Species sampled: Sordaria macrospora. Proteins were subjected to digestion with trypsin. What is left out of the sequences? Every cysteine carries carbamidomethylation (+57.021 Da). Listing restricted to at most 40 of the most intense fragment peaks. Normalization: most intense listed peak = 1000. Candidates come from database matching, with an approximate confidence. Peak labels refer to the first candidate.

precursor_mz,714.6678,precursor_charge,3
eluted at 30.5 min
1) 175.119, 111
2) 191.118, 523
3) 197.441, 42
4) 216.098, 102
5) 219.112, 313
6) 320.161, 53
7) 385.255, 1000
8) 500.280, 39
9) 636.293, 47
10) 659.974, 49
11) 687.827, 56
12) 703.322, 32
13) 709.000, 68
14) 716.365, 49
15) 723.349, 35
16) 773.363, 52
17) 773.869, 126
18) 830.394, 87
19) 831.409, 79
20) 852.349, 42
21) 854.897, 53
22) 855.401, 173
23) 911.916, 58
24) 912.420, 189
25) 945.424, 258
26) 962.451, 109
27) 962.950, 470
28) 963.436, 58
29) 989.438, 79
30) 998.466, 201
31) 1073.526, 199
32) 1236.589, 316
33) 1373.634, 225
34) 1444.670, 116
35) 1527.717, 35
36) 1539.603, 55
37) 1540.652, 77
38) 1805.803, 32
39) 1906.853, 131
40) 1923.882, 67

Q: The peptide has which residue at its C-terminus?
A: Arginine, R.

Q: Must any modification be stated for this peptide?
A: The answer is no.

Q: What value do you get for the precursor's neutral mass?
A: Multiplying (m/z − 1.00728) by 3 gives a neutral mass of 2140.982 Da.

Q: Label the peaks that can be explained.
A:
* 175.119 = y1
* 191.118 = a2
* 216.098 = internal TN
* 219.112 = b2
* 320.161 = b3
* 385.255 = y3
* 500.280 = y4
* 709.000 = prec-17^3+
* 773.363 = y13^2+
* 830.394 = y7
* 854.897 = y14^2+
* 911.916 = y15^2+
* 945.424 = y8
* 962.451 = y16^2+
* 989.438 = y17-17^2+
* 1073.526 = y9
* 1236.589 = y10
* 1373.634 = y11
* 1444.670 = y12
* 1527.717 = y13-18
* 1805.803 = y15-17
* 1906.853 = y16-17
* 1923.882 = y16

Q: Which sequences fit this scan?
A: FATNYTAHYKDDTNDPLR (confidence 99%)

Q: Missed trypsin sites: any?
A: Missed after K10; count 1.

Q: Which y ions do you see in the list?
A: y1, y3, y4, y7, y8, y9, y10, y11, y12, y13, y14, y15 and y16.